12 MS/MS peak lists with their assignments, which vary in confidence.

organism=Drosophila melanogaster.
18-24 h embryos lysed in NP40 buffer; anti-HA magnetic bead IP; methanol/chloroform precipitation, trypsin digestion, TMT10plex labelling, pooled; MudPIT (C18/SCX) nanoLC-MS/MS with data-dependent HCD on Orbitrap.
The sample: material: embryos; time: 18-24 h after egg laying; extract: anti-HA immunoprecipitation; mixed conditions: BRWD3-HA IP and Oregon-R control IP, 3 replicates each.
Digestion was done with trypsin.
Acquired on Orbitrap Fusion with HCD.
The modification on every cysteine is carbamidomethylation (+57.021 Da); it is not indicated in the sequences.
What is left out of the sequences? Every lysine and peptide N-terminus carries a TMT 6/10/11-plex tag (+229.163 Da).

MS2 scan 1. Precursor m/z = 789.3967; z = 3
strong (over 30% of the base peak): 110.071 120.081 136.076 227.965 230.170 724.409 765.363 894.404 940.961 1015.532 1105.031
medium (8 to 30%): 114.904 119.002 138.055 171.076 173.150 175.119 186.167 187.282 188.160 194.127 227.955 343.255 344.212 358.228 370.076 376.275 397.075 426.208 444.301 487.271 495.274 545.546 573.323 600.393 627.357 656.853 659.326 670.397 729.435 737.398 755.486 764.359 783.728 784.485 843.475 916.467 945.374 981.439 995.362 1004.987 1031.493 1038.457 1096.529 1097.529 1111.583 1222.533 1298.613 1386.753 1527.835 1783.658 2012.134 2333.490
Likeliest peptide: unidentified

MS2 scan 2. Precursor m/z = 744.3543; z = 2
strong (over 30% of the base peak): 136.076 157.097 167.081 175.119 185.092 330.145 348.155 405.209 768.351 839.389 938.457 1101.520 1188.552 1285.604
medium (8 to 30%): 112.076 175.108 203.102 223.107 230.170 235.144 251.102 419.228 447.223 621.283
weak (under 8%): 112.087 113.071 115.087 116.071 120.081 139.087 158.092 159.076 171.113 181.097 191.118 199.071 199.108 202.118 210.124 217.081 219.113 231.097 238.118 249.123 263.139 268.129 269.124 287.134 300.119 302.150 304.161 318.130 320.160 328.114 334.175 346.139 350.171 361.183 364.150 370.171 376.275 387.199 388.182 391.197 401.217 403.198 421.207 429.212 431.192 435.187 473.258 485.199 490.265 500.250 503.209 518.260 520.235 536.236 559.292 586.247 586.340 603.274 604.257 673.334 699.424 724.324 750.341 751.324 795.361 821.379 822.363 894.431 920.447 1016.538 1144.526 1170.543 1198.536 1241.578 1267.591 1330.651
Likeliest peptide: no reliable match

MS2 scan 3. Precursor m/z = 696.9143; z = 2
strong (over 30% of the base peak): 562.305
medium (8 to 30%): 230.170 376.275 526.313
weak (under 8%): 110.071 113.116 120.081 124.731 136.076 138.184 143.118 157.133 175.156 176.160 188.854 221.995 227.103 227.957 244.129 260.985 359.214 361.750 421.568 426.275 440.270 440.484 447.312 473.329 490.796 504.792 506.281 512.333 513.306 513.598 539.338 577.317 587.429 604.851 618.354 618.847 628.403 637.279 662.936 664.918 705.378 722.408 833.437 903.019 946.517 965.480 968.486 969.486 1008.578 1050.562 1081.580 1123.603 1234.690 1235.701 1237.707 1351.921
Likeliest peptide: EFAQQLAK (prob. 90%)
Mods: only the fixed ones
What each peak is: 120.081 (immonium F) | 230.170 (tag ion) | 359.214 (b1) | 376.275 (y1) | 447.312 (y2) | 506.281 (b2) | 577.317 (b3) | 705.378 (b4) | 833.437 (b5) | 946.517 (b6)

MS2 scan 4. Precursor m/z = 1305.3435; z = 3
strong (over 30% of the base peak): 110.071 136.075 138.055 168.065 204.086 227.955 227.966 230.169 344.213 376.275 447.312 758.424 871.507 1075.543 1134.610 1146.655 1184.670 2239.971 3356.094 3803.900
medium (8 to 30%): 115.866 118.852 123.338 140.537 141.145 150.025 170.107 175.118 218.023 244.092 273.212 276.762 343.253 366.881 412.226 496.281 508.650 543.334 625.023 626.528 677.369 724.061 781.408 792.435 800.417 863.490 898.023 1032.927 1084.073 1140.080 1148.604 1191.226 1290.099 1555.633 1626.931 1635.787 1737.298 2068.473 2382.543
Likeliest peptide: not identified

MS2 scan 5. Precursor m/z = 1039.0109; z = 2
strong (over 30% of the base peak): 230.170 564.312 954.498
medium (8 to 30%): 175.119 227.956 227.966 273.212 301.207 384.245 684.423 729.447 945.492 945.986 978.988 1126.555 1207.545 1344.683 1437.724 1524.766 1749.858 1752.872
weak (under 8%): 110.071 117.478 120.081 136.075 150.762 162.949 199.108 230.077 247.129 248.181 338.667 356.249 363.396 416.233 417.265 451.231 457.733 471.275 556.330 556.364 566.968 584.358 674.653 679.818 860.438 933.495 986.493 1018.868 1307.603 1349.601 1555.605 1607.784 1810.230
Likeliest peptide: unassigned

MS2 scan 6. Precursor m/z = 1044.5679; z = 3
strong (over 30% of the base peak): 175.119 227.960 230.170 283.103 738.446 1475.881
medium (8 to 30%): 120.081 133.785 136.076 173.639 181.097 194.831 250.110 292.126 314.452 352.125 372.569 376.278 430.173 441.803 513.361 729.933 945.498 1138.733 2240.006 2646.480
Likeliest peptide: no confident match

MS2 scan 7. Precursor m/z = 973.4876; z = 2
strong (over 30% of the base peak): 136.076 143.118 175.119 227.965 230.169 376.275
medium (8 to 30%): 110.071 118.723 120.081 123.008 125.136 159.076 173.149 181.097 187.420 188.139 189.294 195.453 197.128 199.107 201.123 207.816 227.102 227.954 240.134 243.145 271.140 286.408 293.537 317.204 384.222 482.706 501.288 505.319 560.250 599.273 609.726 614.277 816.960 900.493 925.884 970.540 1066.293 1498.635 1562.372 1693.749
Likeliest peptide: unknown

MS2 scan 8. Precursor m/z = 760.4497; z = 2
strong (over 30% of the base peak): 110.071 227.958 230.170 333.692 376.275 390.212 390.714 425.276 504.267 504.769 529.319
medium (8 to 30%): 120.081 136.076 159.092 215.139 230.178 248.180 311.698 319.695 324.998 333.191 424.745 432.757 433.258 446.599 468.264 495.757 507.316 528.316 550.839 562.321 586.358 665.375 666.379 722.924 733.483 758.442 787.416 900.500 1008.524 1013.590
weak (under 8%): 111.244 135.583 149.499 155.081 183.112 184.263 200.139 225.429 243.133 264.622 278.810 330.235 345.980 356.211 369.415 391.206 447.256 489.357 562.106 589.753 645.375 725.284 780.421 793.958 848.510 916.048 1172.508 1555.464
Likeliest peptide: QSGGLDLLMK (prob. 70%)
What each peak is: 230.170 (tag ion) | 330.235 (a1) | 376.275 (y1) | 507.316 (y2) | 529.319 (y8-18(2+)) | 733.483 (y4) | 787.416 (b6) | 848.510 (y5) | 900.500 (b7) | 1013.590 (b8)

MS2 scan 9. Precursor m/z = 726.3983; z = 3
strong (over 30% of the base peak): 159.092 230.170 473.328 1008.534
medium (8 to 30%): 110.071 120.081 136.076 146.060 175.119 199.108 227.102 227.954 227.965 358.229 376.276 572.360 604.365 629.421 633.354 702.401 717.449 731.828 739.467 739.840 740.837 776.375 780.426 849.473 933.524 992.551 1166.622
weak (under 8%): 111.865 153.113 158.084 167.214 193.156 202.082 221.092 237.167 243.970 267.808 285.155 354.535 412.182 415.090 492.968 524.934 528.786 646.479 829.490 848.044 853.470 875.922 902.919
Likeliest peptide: QFQFIDWPEQGVPK (prob. 95%)
Mods: only the fixed ones
What each peak is: 120.081 (immonium F) | 159.092 (immonium W) | 199.108 (internal-PE-28) | 227.102 (internal-PE) | 230.170 (tag ion) | 237.167 (y2(2+)) | 285.155 (internal-QGV) | 358.229 (b1) | 376.276 (y1) | 412.182 (internal-PEQG) | 473.328 (y2) | 629.421 (y4) | 633.354 (b3) | 780.426 (b4) | 1008.534 (b6)

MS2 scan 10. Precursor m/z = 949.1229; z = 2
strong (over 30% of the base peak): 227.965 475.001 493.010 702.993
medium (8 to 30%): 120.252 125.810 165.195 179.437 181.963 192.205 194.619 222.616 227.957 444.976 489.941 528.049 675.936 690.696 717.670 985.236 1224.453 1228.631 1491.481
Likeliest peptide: none found

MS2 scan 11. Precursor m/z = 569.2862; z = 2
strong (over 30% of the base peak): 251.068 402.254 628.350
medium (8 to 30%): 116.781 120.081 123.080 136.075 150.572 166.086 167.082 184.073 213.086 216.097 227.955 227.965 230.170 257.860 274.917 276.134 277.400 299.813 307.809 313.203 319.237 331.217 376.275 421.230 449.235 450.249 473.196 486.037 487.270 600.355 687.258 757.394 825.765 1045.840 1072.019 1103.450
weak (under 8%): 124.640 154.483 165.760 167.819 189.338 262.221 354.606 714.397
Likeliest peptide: TAPEESQF (prob. 85%)
Mods: only the fixed ones
What each peak is: 120.081 (immonium F) | 166.086 (y1) | 230.170 (tag ion) | 276.134 (y2-18) | 331.217 (b1) | 402.254 (b2) | 600.355 (a4) | 628.350 (b4) | 757.394 (b5)

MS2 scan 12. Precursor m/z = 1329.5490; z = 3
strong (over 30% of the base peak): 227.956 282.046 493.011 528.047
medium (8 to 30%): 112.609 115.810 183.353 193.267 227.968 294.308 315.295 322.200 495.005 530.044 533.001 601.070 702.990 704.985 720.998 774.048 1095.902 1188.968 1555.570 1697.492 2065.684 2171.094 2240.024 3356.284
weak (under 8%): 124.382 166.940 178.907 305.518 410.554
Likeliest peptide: no peptide assigned